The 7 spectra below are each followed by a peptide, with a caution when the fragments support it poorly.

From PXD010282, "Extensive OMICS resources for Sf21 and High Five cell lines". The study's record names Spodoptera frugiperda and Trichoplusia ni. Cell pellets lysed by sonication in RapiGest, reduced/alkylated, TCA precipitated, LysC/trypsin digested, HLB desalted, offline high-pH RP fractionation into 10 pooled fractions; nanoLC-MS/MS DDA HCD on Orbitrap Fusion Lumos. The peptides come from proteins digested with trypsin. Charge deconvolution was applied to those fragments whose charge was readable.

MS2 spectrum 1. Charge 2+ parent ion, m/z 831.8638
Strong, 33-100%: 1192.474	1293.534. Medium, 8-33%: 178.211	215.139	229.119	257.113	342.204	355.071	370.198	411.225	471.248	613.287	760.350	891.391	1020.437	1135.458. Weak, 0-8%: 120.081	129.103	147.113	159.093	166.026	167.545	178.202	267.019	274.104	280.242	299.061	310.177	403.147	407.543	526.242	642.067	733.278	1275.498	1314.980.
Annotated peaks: {"147.113": "y1 +K", "310.177": "y2 +Y", "411.225": "y3 +T", "613.287": "y5 +SD", "760.350": "y6 +F", "891.391": "y7 +M", "1020.437": "y8 +E", "1135.458": "y9 +D", "1192.474": "y10 +G", "1293.534": "y11 +T", "257.113": "b2 +(fo)-DI", "370.198": "b3 +I", "471.248": "b4 +T", "129.103": "y1-H2O", "229.119": "a2", "342.204": "a3", "215.139": "internal IT", "274.104": "internal TGD", "403.147": "internal TGDE", "120.081": "immonium F"}
First choice: (fo)-DIITGDEMFSDTYK
Probability: 85%
Stretches of unproven order: D1-I2, S10-D11

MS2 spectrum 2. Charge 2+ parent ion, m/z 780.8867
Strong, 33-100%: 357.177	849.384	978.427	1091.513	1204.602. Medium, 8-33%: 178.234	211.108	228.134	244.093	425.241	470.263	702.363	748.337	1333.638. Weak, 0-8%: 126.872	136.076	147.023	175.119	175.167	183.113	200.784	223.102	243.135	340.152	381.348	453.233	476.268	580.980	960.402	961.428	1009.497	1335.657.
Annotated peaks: {"175.119": "y1 +R", "748.337": "y6", "849.384": "y7 +T", "978.427": "y8 +E", "1091.513": "y9 +L", "1204.602": "y10 +L", "1333.638": "y11 +E", "228.134": "b2 +LN", "357.177": "b3 +E", "470.263": "b4 +L", "211.108": "b2-NH3", "340.152": "b3-NH3", "453.233": "b4-NH3", "243.135": "internal EL", "244.093": "internal NE"}
First choice: LNELLETSN(-nh3)FQNR
Probability: 30%
Could also be: LNELLETSNFQN(-nh3)R [30%]; LNELLETSNFQ(-nh3)NR [5%]
Same sequence; the site is what is uncertain.

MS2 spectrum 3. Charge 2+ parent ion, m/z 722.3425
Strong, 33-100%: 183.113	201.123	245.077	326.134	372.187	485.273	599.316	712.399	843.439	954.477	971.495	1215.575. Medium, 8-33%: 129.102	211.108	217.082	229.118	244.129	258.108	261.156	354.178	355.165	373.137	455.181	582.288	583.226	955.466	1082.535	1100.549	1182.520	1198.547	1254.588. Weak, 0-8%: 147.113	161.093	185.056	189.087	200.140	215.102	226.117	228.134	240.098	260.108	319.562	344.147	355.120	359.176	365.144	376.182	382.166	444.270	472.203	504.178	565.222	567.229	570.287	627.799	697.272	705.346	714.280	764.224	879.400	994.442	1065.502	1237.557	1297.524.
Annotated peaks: {"147.113": "y1 +K", "261.156": "y2 +N", "372.187": "y3 +Q(-nh3)", "485.273": "y4 +I", "599.316": "y5 +N", "712.399": "y6 +L", "843.439": "y7 +M", "971.495": "y8 +Q", "1100.549": "y9 +E", "1215.575": "y10 +D", "229.118": "b2 +EV", "344.147": "b3 +D", "129.102": "y1-H2O", "244.129": "y2-NH3", "354.178": "y3-H2O", "355.165": "y3-NH3", "582.288": "y5-NH3", "954.477": "y8-NH3", "1082.535": "y9-H2O", "1198.547": "y10-NH3", "211.108": "b2-H2O", "326.134": "b3-H2O", "455.181": "b4-H2O", "714.280": "b6-H2O", "201.123": "a2", "200.140": "internal LN-CO", "215.102": "internal VD", "217.082": "internal DE-CO", "228.134": "internal LN", "240.098": "internal EQ-H2O", "245.077": "internal DE", "258.108": "internal EQ", "260.108": "internal QM", "359.176": "internal MLN", "373.137": "internal DEQ", "472.203": "internal VDEQ", "504.178": "internal DEQM"}
First choice: EVDEQMLNIQ(-nh3)NK
Probability: 45%
Could also be: EVDEQMLNIQN(-nh3)K [30%]
Same sequence; the site is what is uncertain.

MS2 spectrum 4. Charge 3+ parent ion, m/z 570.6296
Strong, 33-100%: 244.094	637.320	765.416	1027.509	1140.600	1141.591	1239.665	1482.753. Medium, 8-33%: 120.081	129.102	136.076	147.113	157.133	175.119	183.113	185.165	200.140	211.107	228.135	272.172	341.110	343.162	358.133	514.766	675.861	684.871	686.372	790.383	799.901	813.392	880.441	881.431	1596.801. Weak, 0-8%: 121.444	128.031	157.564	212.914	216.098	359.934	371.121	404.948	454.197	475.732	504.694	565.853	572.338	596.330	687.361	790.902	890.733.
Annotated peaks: {"147.113": "y1 +K", "637.320": "y5", "765.416": "y6 +K", "880.441": "y7 +D", "1027.509": "y8 +F", "1140.600": "y9 +L", "1239.665": "y10 +V", "1482.753": "y12 +N(deam)Q", "1596.801": "y13 +N", "228.135": "b2 +LN", "343.162": "b3 +N(deam)", "129.102": "y1-H2O", "790.383": "y13-NH3²⁺", "211.107": "b2-NH3", "454.197": "b4-NH3", "200.140": "a2", "216.098": "internal N(deam)Q-CO", "244.094": "internal N(deam)Q", "120.081": "immonium F", "136.076": "immonium Y"}
First choice: LNN(deam)QVLFDKPTYEK
Probability: 98%
Stretches of unproven order: P10-E13

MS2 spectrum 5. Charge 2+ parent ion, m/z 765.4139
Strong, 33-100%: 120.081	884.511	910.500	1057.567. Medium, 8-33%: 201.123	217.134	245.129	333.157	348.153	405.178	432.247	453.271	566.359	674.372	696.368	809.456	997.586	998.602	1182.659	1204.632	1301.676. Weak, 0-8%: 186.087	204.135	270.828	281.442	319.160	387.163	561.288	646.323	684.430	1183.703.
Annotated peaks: {"204.135": "y2 +GK", "319.160": "y3 +D", "432.247": "y4 +I", "561.288": "y5 +E", "674.372": "y6 +L", "884.511": "y8 +PI", "997.586": "y9 +L", "1182.659": "y11 +GQ", "348.153": "b3 +(fo)-TAF", "405.178": "b4 +G", "646.323": "b6 +QL", "387.163": "b4-H2O", "186.087": "internal GQ", "333.157": "internal FGQ", "453.271": "internal PILE", "566.359": "internal PILEI", "120.081": "immonium F"}
First choice: (fo)-TAFGQLPILEIDGK
Probability: 90%
Protein match: glutathione transferase (LOC113497263, A0A7E5VWQ0); Stretches of unproven order: T1-F3, P7-I8, G13-K14

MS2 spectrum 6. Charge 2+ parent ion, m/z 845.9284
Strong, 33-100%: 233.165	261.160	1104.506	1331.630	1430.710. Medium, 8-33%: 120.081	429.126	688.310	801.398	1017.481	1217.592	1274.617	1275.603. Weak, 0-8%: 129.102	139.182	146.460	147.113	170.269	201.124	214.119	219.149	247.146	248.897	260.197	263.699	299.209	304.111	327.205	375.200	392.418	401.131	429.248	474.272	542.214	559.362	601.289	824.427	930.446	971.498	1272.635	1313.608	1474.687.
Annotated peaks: {"147.113": "y1 +K", "260.197": "y2 +I", "601.289": "y5 +D(-h2o)DE", "688.310": "y6 +S", "801.398": "y7 +I", "930.446": "y8 +E", "1017.481": "y9 +S", "1104.506": "y10 +S", "1217.592": "y11 +L", "1274.617": "y12 +G", "1331.630": "y13 +G", "1430.710": "y14 +V", "261.160": "b2 +IF", "474.272": "b5 +VGG", "129.102": "y1-H2O", "1313.608": "y13-H2O", "233.165": "a2", "201.124": "internal LS", "214.119": "internal VGG", "219.149": "internal FV-CO", "247.146": "internal FV", "327.205": "internal VGGL", "429.126": "internal SD(-h2o)DE", "120.081": "immonium F"}
First choice: IFVGGLSSEISD(-h2o)DEIK
Probability: 35%
Could also be: IFVGGLSSEISDD(-h2o)EIK [35%]; IFVGGLSSEISDDE(-h2o)IK [15%]
Same sequence; the site is what is uncertain.

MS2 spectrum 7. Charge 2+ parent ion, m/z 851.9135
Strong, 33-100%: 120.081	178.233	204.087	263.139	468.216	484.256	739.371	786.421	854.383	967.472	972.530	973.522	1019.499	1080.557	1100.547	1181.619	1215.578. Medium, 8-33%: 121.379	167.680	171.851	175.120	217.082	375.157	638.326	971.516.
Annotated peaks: {"468.216": "y4", "638.326": "y6 +GI", "739.371": "y7 +T", "854.383": "y8 +D", "967.472": "y9 +I", "1080.557": "y10 +I", "1181.619": "y11 +T", "217.082": "b2 +SE", "375.157": "b4 +GT", "120.081": "immonium F"}
First choice: SEGTFTIIDTGIGM(diox)TK
Probability: 85%
Protein match: Heat shock protein 83 (LOC113496266, A0A7E5VSK5); Stretches of unproven order: S1-E2, G3-T4, G11-I12, G13-K16